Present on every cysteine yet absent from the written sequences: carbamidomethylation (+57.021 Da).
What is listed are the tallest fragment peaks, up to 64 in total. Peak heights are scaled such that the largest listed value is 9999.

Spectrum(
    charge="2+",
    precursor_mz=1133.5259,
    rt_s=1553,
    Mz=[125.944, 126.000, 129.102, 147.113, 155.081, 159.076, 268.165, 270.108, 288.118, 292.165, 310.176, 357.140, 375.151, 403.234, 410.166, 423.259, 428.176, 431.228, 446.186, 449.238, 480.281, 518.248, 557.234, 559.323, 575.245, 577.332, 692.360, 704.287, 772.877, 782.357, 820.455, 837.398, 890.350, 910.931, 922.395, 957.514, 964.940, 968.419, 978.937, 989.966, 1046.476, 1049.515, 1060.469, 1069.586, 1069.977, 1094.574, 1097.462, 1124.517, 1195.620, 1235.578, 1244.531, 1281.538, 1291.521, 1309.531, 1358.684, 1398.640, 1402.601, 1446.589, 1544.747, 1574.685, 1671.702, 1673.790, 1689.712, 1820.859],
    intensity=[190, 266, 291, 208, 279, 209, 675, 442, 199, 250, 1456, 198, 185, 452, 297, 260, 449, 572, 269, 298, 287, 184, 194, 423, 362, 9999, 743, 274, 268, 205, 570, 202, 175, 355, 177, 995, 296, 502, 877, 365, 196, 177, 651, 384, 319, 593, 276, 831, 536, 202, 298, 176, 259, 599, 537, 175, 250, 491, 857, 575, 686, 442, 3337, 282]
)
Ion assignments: 147.113 (y1), 310.176 (y2), 423.259 (y3), 480.281 (y4), 577.332 (y5), 692.360 (y6), 820.455 (y7), 957.514 (y8), 1094.574 (y9), 1195.620 (y10), 1358.684 (y11), 1544.747 (y13), 772.877 (y13(2+)), 1673.790 (y14), 837.398 (y14(2+)), 1820.859 (y15), 910.931 (y15(2+)), 989.966 (y17(2+)), 159.076 (b2), 288.118 (b3), 375.151 (b4), 446.186 (b5), 1309.531 (b12), 1446.589 (b13), 1574.685 (b14), 1689.712 (b15), 922.395 (b17(2+)), 978.937 (b18(2+)), 1060.469 (b19(2+)), 129.102 (y1-18), 292.165 (y2-18), 270.108 (b3-18), 357.140 (b4-18), 428.176 (b5-18), 575.245 (b6-18), 704.287 (b7-18), 890.350 (b9-18), 1291.521 (b12-18), 1671.702 (b15-18), 1281.538 (a12), 1124.517 (prec-18(2+)), 155.081 (int. PG), 268.165 (int. PGI), 431.228 (int. PGIY), 518.248 (int. HHKD)
Call: GTESAFEGEYTHHKDPGIYK [secure]
Molecular formula: C101H144N26O34; Share of listed intensity explained: 86%; Bond coverage: 17 of 19; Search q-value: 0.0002; From protein: Methionine-R-sulfoxide reductase B3 (MSRB3, Q8IXL7); Residues: 66-85; Taxon: Homo sapiens; Observed mass: 2265.037 Da

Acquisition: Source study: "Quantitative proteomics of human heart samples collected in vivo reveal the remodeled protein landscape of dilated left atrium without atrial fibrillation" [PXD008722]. Taxon: Homo sapiens. Digestion was done with trypsin. The measurements used Q Exactive as the mass spectrometer and HCD for fragmentation.